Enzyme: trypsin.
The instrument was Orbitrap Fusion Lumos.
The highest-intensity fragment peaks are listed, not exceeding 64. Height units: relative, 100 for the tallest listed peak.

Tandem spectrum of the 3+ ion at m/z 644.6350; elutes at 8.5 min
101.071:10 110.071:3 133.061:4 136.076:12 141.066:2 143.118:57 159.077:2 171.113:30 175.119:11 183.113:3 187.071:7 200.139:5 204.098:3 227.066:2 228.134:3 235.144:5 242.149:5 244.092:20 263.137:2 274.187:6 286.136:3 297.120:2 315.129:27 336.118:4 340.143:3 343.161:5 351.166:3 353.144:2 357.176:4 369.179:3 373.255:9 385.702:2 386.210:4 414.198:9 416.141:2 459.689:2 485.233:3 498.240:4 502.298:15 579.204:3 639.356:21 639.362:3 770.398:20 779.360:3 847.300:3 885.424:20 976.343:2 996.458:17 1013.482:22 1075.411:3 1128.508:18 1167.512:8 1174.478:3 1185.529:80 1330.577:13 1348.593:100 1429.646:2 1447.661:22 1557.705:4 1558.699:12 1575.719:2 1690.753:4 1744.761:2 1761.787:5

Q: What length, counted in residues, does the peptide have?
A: Number of residues: 17.

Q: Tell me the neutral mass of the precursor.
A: Neutral mass = 3 × (m/z − 1.00728) = 1930.883 Da.

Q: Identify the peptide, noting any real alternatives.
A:
* AVADQVYGDQDMHEVVR	0.99

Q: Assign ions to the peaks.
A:
ion	m/z
Q immonium	101.071
H immonium	110.071
Y immonium	136.076
a2	143.118
internal-AD-CO	159.077
b2	171.113
y1	175.119
internal-AD	187.071
internal-QV-CO	200.139
internal-QV	228.134
internal-VY-CO	235.144
b3	242.149
internal-DQ	244.092
internal-VY	263.137
y2	274.187
internal-ADQ	315.129
internal-YGD	336.118
internal-DQV	343.161
b4	357.176
y3	373.255
y6++	385.702
internal-VADQ	414.198
internal-GDQD	416.141
b5	485.233
y8-H2O++	498.240
y4	502.298
y5	639.356
y6	770.398
y13-H2O++	779.360
y7	885.424
y8-NH3	996.458
y8	1013.482
y9	1128.508
y10-H2O	1167.512
y10	1185.529
y11-H2O	1330.577
y11	1348.593
y12-H2O	1429.646
y12	1447.661
y13-H2O	1557.705
y13-NH3	1558.699
y13	1575.719
y14	1690.753
y15-NH3	1744.761
y15	1761.787

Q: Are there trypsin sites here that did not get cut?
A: It has none.

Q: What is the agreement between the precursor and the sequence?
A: m/z (calc) = 644.6354; error = -0.6 ppm.